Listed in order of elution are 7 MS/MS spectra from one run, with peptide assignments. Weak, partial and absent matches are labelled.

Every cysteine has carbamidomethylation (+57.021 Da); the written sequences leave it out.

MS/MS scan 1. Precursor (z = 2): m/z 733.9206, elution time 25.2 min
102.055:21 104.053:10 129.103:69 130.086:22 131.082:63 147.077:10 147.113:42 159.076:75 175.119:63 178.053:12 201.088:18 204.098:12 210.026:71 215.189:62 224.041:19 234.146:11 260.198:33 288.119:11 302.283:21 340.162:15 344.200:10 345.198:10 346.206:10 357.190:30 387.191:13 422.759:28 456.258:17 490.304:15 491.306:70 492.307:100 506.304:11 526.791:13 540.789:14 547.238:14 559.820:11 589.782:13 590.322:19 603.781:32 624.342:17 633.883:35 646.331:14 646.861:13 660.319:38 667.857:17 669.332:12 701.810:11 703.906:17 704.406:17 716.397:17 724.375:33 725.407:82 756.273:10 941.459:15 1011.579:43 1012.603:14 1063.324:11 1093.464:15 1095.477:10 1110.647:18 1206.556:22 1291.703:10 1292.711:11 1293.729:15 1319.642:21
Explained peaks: {"175.119": "y_1", "1011.579": "y_9", "506.304": "y_9^2+", "1110.647": "y_10", "633.883": "y_11^2+", "201.088": "b_2", "357.190": "b_3", "456.258": "b_4", "540.789": "b_10^2+", "590.322": "b_11^2+", "1292.711": "b_12", "646.861": "b_12^2+", "340.162": "b_3-NH3", "725.407": "precursor-NH3^2+", "102.055": "imm(E)"}
Best candidate: AERVPVGPHHVLR
Est. probability: 98%
Close rivals: nothing close
Intensity explained: 25%
Organism: Ectocarpus siliculosus

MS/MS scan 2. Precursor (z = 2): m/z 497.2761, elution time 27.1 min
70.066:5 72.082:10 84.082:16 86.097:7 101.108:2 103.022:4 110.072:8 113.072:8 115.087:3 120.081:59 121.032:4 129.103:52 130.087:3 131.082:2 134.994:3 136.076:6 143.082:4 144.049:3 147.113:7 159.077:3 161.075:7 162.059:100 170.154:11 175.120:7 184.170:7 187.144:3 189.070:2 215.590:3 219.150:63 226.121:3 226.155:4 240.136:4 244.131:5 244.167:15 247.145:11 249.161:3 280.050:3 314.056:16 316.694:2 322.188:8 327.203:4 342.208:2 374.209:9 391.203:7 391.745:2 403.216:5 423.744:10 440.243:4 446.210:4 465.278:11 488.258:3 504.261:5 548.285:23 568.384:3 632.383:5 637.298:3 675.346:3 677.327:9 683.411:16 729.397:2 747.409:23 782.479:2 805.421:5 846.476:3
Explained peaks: {"147.113": "y_1", "244.167": "y_2", "391.203": "y_3", "632.383": "y_5", "316.694": "y_5^2+", "747.409": "y_6", "374.209": "y_6^2+", "846.476": "y_7", "423.744": "y_7^2+", "247.145": "b_2", "129.103": "y_1-H2O", "130.087": "y_1-NH3", "226.155": "y_2-H2O", "327.203": "y_3-CH4SO", "244.131": "y_4-NH3^2+", "568.384": "y_5-CH4SO", "683.411": "y_6-CH4SO", "729.397": "y_6-H2O", "342.208": "y_6-CH4SO^2+", "782.479": "y_7-CH4SO", "391.745": "y_7-CH4SO^2+", "219.150": "a_2", "465.278": "precursor-CH4SO^2+", "70.066": "imm(P)", "72.082": "imm(V)", "84.082": "imm(K-NH3)", "86.097": "imm(L/I)", "101.108": "imm(K)", "120.081": "imm(F)"}
Best candidate: FVDKIM[+15.9949]PK
Est. probability: 99%
Close rivals: nothing close
Intensity explained: 56%
Organism: Ectocarpus siliculosus
Apparently also in the isolation window: GMKEPEFR [z=2] - y_1 175.120, b_2 189.070, y_2 322.188, b_4 446.210, y_4 548.285, y_5 677.327, y_6 805.421

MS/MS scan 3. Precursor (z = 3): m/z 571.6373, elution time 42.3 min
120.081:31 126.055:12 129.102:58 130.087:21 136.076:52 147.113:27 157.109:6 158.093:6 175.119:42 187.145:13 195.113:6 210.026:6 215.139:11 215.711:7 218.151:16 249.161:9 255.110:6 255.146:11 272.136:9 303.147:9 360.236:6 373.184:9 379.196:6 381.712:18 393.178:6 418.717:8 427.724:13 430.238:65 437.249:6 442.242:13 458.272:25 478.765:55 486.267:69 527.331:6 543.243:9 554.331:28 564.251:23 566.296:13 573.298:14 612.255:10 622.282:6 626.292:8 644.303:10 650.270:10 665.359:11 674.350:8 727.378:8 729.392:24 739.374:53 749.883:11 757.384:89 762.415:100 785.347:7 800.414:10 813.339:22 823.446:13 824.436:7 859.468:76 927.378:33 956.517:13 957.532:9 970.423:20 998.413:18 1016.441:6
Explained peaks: {"175.119": "y_1", "437.249": "y_3", "566.296": "y_4", "665.359": "y_5", "762.415": "y_6", "381.712": "y_6^2+", "859.468": "y_7", "430.238": "y_7^2+", "956.517": "y_8", "478.765": "y_8^2+", "749.883": "y_13^2+", "800.414": "y_14^2+", "215.139": "b_2", "458.272": "b_4", "573.298": "b_5", "757.384": "b_7", "379.196": "b_7^2+", "427.724": "b_8^2+", "157.109": "y_1-H2O", "158.093": "y_1-NH3", "739.374": "b_7-H2O", "418.717": "b_8-H2O^2+", "187.145": "a_2", "729.392": "a_7", "195.113": "int PP", "272.136": "int RD", "136.076": "imm(Y)"}
Best candidate: LTSRDPSPPPVEYVR
Est. probability: 99%
Close rivals: nothing close
Intensity explained: 57%
Organism: Ectocarpus siliculosus

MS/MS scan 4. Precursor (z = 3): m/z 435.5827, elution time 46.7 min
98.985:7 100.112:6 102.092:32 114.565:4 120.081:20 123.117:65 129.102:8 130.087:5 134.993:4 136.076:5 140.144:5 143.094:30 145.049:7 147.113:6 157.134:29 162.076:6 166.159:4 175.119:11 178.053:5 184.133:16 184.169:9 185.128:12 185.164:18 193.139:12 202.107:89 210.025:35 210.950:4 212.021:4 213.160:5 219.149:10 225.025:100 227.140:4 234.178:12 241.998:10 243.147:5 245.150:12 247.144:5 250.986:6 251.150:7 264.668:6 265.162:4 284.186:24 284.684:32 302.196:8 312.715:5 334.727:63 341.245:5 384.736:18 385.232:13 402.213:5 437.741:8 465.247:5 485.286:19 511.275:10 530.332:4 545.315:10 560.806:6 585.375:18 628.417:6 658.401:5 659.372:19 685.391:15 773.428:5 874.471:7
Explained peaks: {"147.113": "y_1", "545.315": "y_5", "658.401": "y_6", "773.428": "y_7", "874.471": "y_8", "437.741": "y_8^2+", "511.275": "y_9^2+", "560.806": "y_10^2+", "185.128": "b_2", "129.102": "y_1-H2O", "130.087": "y_1-NH3", "157.134": "a_2", "120.081": "imm(F)"}
Best candidate: ALVFTDIGQGRK
Est. probability: 90%
Close rivals: nothing close
Intensity explained: 14%
Organism: Ectocarpus siliculosus

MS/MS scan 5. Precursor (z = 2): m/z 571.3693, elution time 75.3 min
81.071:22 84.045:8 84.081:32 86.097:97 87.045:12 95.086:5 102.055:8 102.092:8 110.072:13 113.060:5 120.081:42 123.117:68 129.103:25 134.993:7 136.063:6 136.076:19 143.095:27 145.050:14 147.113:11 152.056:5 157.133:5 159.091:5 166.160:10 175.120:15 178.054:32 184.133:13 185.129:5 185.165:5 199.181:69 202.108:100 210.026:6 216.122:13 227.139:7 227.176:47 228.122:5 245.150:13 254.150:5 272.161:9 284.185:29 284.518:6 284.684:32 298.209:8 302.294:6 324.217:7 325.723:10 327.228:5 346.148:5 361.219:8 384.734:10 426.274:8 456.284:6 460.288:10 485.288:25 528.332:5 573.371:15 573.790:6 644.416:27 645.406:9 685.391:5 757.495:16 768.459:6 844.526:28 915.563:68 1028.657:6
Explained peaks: {"175.120": "y_1", "361.219": "y_3", "460.288": "y_4", "573.371": "y_5", "644.416": "y_6", "757.495": "y_7", "844.526": "y_8", "915.563": "y_9", "1028.657": "y_10", "227.176": "b_2", "298.209": "b_3", "199.181": "a_2", "254.150": "int LAS-H2O", "272.161": "int LAS", "86.097": "imm(L/I)"}
Best candidate: LLASLALVVSR
Est. probability: 99%
Close rivals: nothing close
Intensity explained: 37%
Organism: Ectocarpus siliculosus

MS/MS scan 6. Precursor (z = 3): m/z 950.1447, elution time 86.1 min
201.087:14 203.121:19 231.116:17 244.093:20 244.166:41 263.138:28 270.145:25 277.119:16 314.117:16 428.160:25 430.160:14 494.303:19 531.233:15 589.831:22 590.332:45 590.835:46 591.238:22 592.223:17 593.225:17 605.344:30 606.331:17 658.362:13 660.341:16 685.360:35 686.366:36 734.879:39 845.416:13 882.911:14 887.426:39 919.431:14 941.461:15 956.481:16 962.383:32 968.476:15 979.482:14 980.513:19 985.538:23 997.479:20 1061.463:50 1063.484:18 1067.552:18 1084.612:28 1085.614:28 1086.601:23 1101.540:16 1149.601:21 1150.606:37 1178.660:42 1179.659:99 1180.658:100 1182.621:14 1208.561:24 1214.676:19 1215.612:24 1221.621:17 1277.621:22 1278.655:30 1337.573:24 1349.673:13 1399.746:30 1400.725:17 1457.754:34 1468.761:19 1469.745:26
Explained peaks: {"244.166": "y_2", "985.538": "y_8", "1084.612": "y_9", "962.383": "b_8", "1061.463": "b_9", "531.233": "b_9^2+", "1337.573": "b_11", "882.911": "b_15^2+", "1180.658": "y_10-NH3", "590.835": "y_10-NH3^2+", "1085.614": "y_9 M+1"}
Best candidate: RVM[+15.9949]EDGEEVFELSNIVNEAWKLPK
Est. probability: 90%
Close rivals: nothing close
Intensity explained: 24%
Organism: Ectocarpus siliculosus

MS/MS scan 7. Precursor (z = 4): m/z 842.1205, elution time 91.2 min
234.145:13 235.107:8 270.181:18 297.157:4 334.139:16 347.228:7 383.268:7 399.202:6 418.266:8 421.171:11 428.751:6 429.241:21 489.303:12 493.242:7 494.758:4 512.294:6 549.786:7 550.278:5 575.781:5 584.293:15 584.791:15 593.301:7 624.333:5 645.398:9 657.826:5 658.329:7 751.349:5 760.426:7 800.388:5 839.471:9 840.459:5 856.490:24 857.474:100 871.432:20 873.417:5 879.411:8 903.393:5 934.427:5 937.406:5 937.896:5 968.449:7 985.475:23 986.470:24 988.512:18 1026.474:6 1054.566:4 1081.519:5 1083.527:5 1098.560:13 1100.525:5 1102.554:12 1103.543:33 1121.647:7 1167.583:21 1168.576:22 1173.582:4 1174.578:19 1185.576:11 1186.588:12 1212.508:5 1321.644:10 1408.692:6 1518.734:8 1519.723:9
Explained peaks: {"234.145": "y_2", "879.411": "y_8", "1212.508": "y_11", "937.406": "y_17^2+", "903.393": "b_9"}
Best candidate: NVEGSFPGDFTLGGNPFGSSWDAM[+15.9949]SEETQASK
Est. probability: 60%
Close rivals: nothing close

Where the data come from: Source species: Ectocarpus siliculosus. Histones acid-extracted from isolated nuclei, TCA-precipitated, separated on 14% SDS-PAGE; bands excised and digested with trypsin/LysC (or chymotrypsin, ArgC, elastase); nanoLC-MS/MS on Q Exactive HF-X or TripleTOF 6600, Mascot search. Experimental condition: strain: Ec32; material: histones from isolated nuclei; extract: acid-extracted histones, SDS-PAGE gel band, protease digest. For digestion, trypsin was used. Instrument = Q Exactive HF-X; fragmentation = HCD.